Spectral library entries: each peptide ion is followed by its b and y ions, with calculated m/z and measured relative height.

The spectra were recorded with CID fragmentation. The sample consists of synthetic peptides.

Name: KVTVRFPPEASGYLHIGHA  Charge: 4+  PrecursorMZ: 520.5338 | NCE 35
165.113 = 1 b3 2+
195.467 = 1 b5 3+
199.113 = 2 y4 2+
227.114 = 4 y2
228.171 = 2 b2
244.490 = 1 b6 3+
267.643 = 8 y5 2+
284.135 = 6 y3
289.821 = 1 y8 3+
292.698 = 1 b5 2+
309.192 = 1 b8 3+
324.185 = 4 y6 2+
329.218 = 1 b3
342.510 = 1 y10 3+
352.206 = 1 b9 3+
366.232 = 1 b6 2+
385.524 = 1 y11 3+
397.219 = 8 y4
404.896 = 1 b11 3+
405.716 = 2 y7 2+
414.758 = 3 b7 2+
417.875 = 2 y12 3+
423.903 = 1 b12 3+
428.287 = 1 b4
434.227 = 4 y8 2+
450.226 = 5 y13 3+
463.285 = 2 b8 2+
477.743 = 6 y9 2+
478.258 = 3 b13 3+
499.249 = 10 y14 3+
513.262 = 4 y10 2+
515.952 = 1 b14 3+
527.806 = 2 b9 2+
534.278 = 16 y5
551.283 = 2 y15 3+
561.639 = 11 b15 3+
563.324 = 3 b10 2+
577.783 = 2 y11 2+
584.306 = 6 y16 3+
584.388 = 6 b5
599.333 = 4 b16 3+
606.840 = 3 b11 2+
618.340 = 100 b17 3+
626.309 = 15 y12 2+
635.351 = 11 b12 2+
647.362 = 6 y6
664.027 = 6 b18 3+
674.836 = 3 y13 2+
716.883 = 20 b13 2+
731.456 = 2 b6
748.370 = 2 y14 2+
773.425 = 10 b14 2+
810.426 = 3 y7
826.421 = 1 y15 2+
828.509 = 1 b7
841.954 = 2 b15 2+
867.447 = 4 y8
875.955 = 1 y16 2+
898.496 = 2 b16 2+
925.562 = 1 b8
926.479 = 3 y17 2+
954.479 = 3 y9
995.536 = 1 b18 2+
1025.516 = 2 y10
1054.604 = 1 b9
1154.559 = 1 y11
1251.612 = 1 y12
1269.695 = 1 b12
1432.758 = 1 b13

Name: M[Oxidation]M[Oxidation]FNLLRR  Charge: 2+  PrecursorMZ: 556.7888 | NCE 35
175.119 = 74 y1
295.078 = 27 b2
331.220 = 25 y2
336.219 = 14 y5 2+
409.753 = 30 y6 2+
442.146 = 27 b3
444.304 = 31 y3
469.733 = 28 b7 2+
483.271 = 68 y7 2+
669.273 = 22 b5
671.431 = 15 y5
782.358 = 10 b6
818.500 = 14 y6
938.459 = 100 b7
965.535 = 11 y7

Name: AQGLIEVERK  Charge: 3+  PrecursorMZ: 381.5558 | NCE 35
147.113 = 1 y1
152.111 = 2 y2 2+
200.103 = 17 b2
257.124 = 1 b3
266.166 = 7 y4 2+
303.214 = 2 y2
330.687 = 1 y5 2+
370.208 = 30 b4
387.229 = 2 y6 2+
432.257 = 1 y3
443.771 = 3 y7 2+
472.282 = 100 y8 2+
483.293 = 1 b5
498.777 = 1 b9 2+
531.325 = 1 y4
536.311 = 6 y9 2+
612.335 = 1 b6
660.367 = 1 y5
773.452 = 1 y6
840.446 = 1 b8

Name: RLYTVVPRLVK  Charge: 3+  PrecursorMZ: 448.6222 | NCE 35
147.113 = 5 y1
180.136 = 1 y3 2+
217.132 = 1 b3 2+
246.181 = 1 y2
270.192 = 1 b2
306.713 = 22 y5 2+
317.190 = 2 b5 2+
356.247 = 12 y6 2+
359.265 = 1 y3
366.724 = 2 b6 2+
405.782 = 2 y7 2+
415.250 = 1 b7 2+
433.256 = 3 b3
456.305 = 1 y8 2+
493.301 = 5 b8 2+
515.366 = 1 y4
534.303 = 21 b4
537.837 = 1 y9 2+
549.843 = 12 b9 2+
594.379 = 13 y10 2+
599.377 = 57 b10 2+
612.419 = 100 y5
633.372 = 80 b5
711.488 = 10 y6
732.440 = 9 b6
810.556 = 1 y7
911.604 = 1 y8
985.594 = 1 b8
1074.667 = 1 y9

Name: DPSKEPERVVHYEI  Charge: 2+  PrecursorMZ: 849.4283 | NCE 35
261.145 = 1 y2
300.119 = 1 b3
392.180 = 1 b7 2+
424.208 = 3 y3
428.214 = 1 b4
458.256 = 1 y7 2+
470.230 = 1 b8 2+
519.764 = 1 b9 2+
557.257 = 3 b5
561.267 = 6 y4
569.299 = 1 b10 2+
571.304 = 2 y9 2+
637.828 = 7 b11 2+
654.309 = 1 b6
660.335 = 2 y5
699.872 = 3 y11 2+
719.360 = 14 b12 2+
743.388 = 9 y12 2+
759.404 = 1 y6
783.352 = 9 b7
783.881 = 22 b13 2+
791.915 = 100 y13 2+
915.505 = 2 y7
939.453 = 1 b8
1038.521 = 1 b9
1044.547 = 1 y8
1137.590 = 8 b10
1141.600 = 15 y9
1270.643 = 6 y10
1274.649 = 2 b11
1398.738 = 1 y11
1485.770 = 1 y12

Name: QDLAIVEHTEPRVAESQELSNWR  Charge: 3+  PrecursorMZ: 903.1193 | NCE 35
338.182 = 1 y5 2+
357.177 = 2 b3
361.198 = 1 y2
428.214 = 2 b4
475.241 = 1 y3
504.261 = 1 b9 2+
510.249 = 1 y8 2+
541.298 = 1 b5
562.273 = 2 y4
610.289 = 1 y10 2+
640.366 = 4 b6
675.357 = 4 y5
695.360 = 1 b12 2+
737.873 = 2 y12 2+
744.894 = 1 b13 2+
769.409 = 2 b7
780.412 = 2 b14 2+
786.400 = 100 y13 2+
804.400 = 2 y6
844.934 = 1 b15 2+
850.921 = 7 y14 2+
888.450 = 2 b16 2+
901.445 = 1 y15 2+
906.468 = 1 b8
932.458 = 1 y7
952.479 = 1 b17 2+
969.974 = 31 y16 2+
1007.516 = 3 b9
1017.000 = 1 b18 2+
1019.490 = 5 y8
1034.496 = 35 y17 2+
1073.542 = 2 b19 2+
1084.030 = 58 y18 2+
1136.558 = 8 b10
1140.572 = 20 y19 2+
1148.533 = 2 y9
1174.080 = 1 b21 2+
1176.091 = 17 y20 2+
1219.570 = 1 y10
1232.633 = 8 y21 2+
1233.611 = 5 b11
1267.120 = 1 b22 2+
1318.639 = 1 y11
1474.740 = 1 y12
1488.781 = 1 b13
1571.792 = 1 y13

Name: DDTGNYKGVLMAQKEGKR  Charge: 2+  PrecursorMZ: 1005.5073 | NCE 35
303.214 = 1 y2
332.109 = 1 b3
360.235 = 4 y3
389.130 = 1 b4
489.278 = 3 y4
503.173 = 1 b5
532.256 = 1 b10 2+
580.334 = 1 y10 2+
608.845 = 1 y11 2+
617.373 = 5 y5
633.295 = 1 b12 2+
666.237 = 5 b6
672.893 = 5 y12 2+
697.324 = 1 b13 2+
745.432 = 6 y6
754.424 = 4 y13 2+
761.372 = 1 b14 2+
794.332 = 1 b7
811.446 = 2 y14 2+
816.469 = 12 y7
839.956 = 3 y15 2+
851.353 = 3 b8
854.404 = 1 b16 2+
890.480 = 100 y16 2+
918.451 = 3 b17 2+
947.509 = 40 y8
947.994 = 40 y17 2+
950.421 = 7 b9
1060.593 = 19 y9
1063.505 = 3 b10
1159.662 = 5 y10
1194.546 = 2 b11
1216.683 = 37 y11
1265.583 = 1 b12
1344.778 = 9 y12
1393.642 = 1 b13
1507.841 = 1 y13
1521.737 = 1 b14
1621.884 = 1 y14
1650.779 = 2 b15
1678.906 = 1 y15
1707.801 = 1 b16
1835.896 = 6 b17